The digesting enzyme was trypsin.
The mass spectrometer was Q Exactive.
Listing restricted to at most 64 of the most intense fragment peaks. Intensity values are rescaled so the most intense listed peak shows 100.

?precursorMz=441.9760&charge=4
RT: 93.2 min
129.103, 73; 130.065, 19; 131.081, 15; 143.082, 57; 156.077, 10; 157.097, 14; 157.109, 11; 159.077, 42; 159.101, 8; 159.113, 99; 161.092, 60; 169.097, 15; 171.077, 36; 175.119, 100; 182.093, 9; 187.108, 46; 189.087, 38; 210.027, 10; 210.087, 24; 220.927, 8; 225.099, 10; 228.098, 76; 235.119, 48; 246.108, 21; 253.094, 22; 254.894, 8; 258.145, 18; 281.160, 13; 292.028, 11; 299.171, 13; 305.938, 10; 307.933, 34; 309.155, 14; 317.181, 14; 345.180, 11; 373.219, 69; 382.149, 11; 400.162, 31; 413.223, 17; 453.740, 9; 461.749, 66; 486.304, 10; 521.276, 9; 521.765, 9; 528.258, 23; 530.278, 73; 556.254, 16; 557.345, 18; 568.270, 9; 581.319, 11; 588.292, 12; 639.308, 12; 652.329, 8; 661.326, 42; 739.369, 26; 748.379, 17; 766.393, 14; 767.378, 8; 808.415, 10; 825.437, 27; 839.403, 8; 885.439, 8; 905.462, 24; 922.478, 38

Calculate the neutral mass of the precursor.
1763.875 Da, the result of (m/z minus 1.00728) times 4.

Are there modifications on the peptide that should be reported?
No, there is none to report.

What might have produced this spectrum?
VSTGVFDHPPFSYRR
Conf.: high, 99%

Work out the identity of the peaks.
m/z 157.109: y1-H2O
m/z 159.113: a2
m/z 169.097: b2-H2O
m/z 175.119: y1
m/z 187.108: b2
m/z 228.098: internal STG-H2O
m/z 246.108: internal STG
m/z 258.145: internal TGV
m/z 317.181: a4
m/z 345.180: b4
m/z 400.162: internal FDH
m/z 413.223: y6++
m/z 461.749: y7++
m/z 521.276: y8-H2O++
m/z 521.765: y8-NH3++
m/z 530.278: y8++
m/z 581.319: y4
m/z 661.326: y10++
m/z 739.369: y12++
m/z 748.379: internal PPFSYR
m/z 808.415: y6-NH3
m/z 825.437: y6
m/z 905.462: y7-NH3

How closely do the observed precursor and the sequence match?
The mass error is +0.3 ppm, as the calculated m/z is 441.9759.

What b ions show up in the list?
b2 and b4.